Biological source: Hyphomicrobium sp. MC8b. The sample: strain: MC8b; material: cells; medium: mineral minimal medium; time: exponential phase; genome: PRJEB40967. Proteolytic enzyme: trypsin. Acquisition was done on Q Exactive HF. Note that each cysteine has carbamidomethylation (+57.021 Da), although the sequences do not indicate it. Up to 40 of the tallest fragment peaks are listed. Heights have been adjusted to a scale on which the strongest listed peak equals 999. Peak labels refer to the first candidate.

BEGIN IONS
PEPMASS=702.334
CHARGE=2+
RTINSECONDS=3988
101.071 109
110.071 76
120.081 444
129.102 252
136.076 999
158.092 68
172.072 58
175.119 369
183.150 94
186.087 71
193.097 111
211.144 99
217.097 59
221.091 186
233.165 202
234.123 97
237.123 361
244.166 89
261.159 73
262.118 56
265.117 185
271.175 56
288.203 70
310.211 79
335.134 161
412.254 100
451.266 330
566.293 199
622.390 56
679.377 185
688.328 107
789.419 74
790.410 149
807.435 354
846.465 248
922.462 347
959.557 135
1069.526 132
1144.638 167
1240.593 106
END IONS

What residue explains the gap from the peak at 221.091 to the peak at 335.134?
That is a gap of 114.043, so it matches asparagine (N) (residue mass 114.043).

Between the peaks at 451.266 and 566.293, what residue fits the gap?
Measured gap 115.027 versus residue mass 115.027: a match to aspartate (D).

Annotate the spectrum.
y1 +R = 175.119; y2 +I = 288.203; y3 +Y = 451.266; y4 +D = 566.293; y5 +L = 679.377; y6 +Q = 807.435; y7 +D = 922.462; y8 +F = 1069.526; y10 +GN = 1240.593; b2 +YG = 221.091; b3 +N = 335.134; y1-NH3 = 158.092; y2-NH3 = 271.175; y6-H2O = 789.419; y6-NH3 = 790.410; a2 = 193.097; int. GN = 172.072; int. NF-CO = 234.123; int. NF = 262.118; Q immonium = 101.071; F immonium = 120.081; Y immonium = 136.076

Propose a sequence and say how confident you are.
* YGNFDQLDYIR | very strong

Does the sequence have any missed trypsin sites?
Missed sites: 0.

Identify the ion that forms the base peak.
The peak at m/z 136.076 belongs to Y immonium, i.e. the immonium ion of tyrosine.

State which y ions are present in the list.
y1, y2, y3, y4, y5, y6, y7, y8 and y10.

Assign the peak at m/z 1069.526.
The peak at m/z 1069.526 is assigned to y8, which represents the last 8 residues (FDQLDYIR), charge 1+.